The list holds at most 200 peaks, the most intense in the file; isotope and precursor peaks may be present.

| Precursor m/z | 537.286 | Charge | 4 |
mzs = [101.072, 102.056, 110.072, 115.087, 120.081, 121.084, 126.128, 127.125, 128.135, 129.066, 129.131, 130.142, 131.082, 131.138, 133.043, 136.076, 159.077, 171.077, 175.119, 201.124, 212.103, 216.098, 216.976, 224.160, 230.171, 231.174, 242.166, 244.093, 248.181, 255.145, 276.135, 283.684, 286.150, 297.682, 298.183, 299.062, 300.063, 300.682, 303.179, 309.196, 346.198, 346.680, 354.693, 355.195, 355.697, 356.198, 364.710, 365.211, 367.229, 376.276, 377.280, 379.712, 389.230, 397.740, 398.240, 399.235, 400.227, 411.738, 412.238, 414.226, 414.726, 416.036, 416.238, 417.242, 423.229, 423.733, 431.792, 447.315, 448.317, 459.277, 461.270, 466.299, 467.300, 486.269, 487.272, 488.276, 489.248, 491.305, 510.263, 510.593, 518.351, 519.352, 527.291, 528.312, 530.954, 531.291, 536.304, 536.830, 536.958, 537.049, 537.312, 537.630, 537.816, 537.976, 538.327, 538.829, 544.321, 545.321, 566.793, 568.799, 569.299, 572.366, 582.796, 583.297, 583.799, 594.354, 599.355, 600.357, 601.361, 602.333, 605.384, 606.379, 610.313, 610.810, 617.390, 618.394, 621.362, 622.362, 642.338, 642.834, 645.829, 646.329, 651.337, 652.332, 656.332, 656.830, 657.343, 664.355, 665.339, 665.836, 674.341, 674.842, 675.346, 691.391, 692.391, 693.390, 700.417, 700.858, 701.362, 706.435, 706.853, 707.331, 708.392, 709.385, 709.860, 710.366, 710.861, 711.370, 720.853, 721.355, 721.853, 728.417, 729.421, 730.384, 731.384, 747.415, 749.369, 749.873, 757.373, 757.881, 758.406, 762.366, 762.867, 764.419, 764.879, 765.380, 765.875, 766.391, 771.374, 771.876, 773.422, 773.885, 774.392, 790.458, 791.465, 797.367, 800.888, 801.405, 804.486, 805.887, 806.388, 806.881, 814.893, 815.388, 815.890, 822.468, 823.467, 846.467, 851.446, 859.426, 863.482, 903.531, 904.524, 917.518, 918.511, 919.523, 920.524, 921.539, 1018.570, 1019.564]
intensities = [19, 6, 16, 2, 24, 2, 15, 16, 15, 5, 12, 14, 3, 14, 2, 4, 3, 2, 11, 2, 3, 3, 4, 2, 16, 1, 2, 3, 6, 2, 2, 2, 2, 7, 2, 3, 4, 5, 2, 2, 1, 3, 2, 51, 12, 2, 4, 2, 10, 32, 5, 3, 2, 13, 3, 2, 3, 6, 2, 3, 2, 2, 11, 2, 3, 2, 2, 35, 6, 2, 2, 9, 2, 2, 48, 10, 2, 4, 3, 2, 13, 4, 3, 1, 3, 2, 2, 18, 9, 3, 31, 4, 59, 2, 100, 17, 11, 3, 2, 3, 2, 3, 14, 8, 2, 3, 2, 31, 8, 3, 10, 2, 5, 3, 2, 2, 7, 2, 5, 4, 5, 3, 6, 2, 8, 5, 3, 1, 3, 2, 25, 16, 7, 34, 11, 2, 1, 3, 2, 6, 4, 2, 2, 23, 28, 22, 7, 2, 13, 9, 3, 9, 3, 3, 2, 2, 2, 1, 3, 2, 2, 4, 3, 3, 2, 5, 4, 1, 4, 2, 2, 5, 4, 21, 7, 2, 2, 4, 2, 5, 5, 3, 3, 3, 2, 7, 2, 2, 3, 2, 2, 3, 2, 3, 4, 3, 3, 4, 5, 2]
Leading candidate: (tmt)-ADALQAGASQFETSAAK(tmt) with a sodium ion in place of a proton (+21.982 Da); the site is not settled [highly likely]
Neutral mass: 2145.115 Da
Peaks accounted for: 101.07 is imm Q; 120.08 is imm F; 121.08 is imm F 13C; 126.13 is reporter; 127.13 is reporter; 128.14 is reporter; 129.13 is reporter; 130.14 is reporter; 131.14 is reporter; 216.10 is int. GAS; 224.16 is y2++; 230.17 is tag ion; 231.17 is tag ion 13C; 376.28 is y1; 377.28 is y1 13C; 416.24 is b2; 417.24 is b2 13C; 447.32 is y2; 448.32 is y2 13C; 459.28 is a3; 487.27 is b3; 488.28 is b3 13C; 518.35 is y3; 519.35 is y3 13C; 566.79 is y8++; 572.37 is a4; 600.36 is b4; 601.36 is b4 13C; 605.38 is y4; 610.31 is y9++; 610.81 is y9++ 13C; 645.83 is y10++; 646.33 is y10++ 13C; 665.34 is y11-H2O++; 665.84 is y11-H2O++ 13C; 674.34 is y11++; 674.84 is y11++ 13C; 675.35 is y11++ 13C2; 700.42 is a5; 700.86 is y12-H2O++; 701.36 is y12-H2O++ 13C; 706.44 is y5; 709.86 is y12++; 710.37 is y12++ 13C; 710.86 is y12++ 13C2; 728.42 is b5; 729.42 is b5 13C; 764.88 is y13-H2O++; 765.38 is y13-NH3++; 765.88 is y13-NH3++ 13C; 773.89 is y13++; 774.39 is y13++ 13C

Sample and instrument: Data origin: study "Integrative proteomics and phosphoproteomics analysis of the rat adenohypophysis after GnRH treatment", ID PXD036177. The sample originates from Rattus norvegicus. The sample: material: adenohypophysis; multiplexed conditions: negative control and GnRH (gonadorelin) treated. enzyme=trypsin. Setup: Q Exactive HF, HCD.